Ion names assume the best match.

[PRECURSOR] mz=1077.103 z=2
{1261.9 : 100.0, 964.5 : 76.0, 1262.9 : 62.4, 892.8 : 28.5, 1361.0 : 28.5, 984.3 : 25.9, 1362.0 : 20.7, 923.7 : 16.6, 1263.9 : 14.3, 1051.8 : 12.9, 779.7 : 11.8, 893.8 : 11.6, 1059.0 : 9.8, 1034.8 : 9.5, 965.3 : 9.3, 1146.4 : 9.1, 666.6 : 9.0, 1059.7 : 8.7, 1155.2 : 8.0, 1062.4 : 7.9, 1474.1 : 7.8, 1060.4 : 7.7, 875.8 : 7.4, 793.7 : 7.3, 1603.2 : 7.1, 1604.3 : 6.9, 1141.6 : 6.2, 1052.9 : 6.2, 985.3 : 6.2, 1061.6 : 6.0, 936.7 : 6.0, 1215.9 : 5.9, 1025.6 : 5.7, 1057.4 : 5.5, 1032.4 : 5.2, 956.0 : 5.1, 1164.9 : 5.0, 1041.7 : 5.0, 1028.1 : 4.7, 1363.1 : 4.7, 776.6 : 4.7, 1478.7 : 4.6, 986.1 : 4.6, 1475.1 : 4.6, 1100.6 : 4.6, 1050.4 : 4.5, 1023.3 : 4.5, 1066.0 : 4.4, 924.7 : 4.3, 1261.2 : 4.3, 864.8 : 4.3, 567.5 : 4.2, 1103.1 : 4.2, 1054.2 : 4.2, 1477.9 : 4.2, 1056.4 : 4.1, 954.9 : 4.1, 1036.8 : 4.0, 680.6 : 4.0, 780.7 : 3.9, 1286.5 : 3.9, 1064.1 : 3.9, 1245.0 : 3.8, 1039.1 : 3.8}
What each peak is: {"936.7": "y8", "1051.8": "y9 +D", "1164.9": "y10 +I", "1261.9": "y11 +P", "1361.0": "y12 +V", "1474.1": "y13 +I", "1603.2": "y14 +E", "964.5": "y17 2+ +PNI", "680.6": "b6", "793.7": "b7 +I", "892.8": "b8 +V", "1034.8": "y9-NH3", "776.6": "b7-NH3", "875.8": "b8-NH3", "864.8": "a8", "893.8": "b8 iso1", "1052.9": "y9 iso1", "1262.9": "y11 iso1", "1362.0": "y12 iso1", "1475.1": "y13 iso1", "1604.3": "y14 iso1"}
Possible sequences:
- ILPNIEIVPIDYANTAIQR	very likely
Modified residues: none
Elemental formula: C98H161N25O29
Share of listed intensity explained: 60%
Bond coverage: 8 of 18
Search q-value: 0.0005
Precursor neutral mass: 2152.191 Da

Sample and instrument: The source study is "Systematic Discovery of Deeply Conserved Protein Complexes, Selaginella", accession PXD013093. Material from Selaginella moellendorffii was analysed. The sample: run type: fraction series; material: green tissue; extract: native protein extract, size exclusion chromatography; fraction: SEC fraction 23. The sample was digested using trypsin. MS/MS acquired on Orbitrap Fusion Lumos. MS2 resolution: low (0.5 m/z tolerance).